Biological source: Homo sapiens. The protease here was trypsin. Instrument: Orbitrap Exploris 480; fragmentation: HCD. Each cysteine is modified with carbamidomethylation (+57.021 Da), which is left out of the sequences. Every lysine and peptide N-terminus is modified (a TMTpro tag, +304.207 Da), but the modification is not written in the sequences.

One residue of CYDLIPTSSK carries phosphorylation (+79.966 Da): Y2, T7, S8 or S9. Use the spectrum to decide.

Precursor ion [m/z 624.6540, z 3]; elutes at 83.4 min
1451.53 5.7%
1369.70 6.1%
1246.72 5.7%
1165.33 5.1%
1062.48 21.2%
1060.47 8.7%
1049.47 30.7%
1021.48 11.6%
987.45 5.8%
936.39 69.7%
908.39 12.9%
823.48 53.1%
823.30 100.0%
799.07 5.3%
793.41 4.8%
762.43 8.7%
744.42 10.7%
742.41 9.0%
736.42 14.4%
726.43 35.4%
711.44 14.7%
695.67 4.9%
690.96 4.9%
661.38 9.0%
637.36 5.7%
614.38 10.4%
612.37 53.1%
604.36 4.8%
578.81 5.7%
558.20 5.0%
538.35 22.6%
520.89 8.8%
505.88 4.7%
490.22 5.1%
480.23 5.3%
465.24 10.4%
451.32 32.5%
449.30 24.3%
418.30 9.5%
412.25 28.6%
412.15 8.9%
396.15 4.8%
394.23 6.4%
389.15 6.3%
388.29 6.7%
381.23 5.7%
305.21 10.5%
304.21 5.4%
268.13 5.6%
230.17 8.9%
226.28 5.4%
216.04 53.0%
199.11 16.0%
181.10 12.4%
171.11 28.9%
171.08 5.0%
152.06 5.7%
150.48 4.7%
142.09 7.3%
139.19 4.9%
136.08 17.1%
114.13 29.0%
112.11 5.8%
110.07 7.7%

It sits on Y2: CY(ph)DLIPTSSK. With the modification on Y2 there is a fit to b3 at 823.30, y5 at 823.48 and b4 at 936.39; with it on T7 there is not. Modification at Y2 explains b3 at 823.30, y5 at 823.48 and b4 at 936.39; modification at S8 does not. Y2, not S9, is consistent with b3 at 823.30, y5 at 823.48 and b4 at 936.39.

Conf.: 0.99
Identified fragments: Imm-Y 136.08; PT-CO internal 171.11; PT-H2O internal 181.10; PT internal 199.11; Imm-Y(ph) 216.04; cleaved tag 305.21; y5^2+ 412.25; y1 451.32; b1 465.24; y2 538.35; y4 726.43; b3 823.30; y5 823.48; a4 908.39; b4 936.39; a5 1021.48; b5 1049.47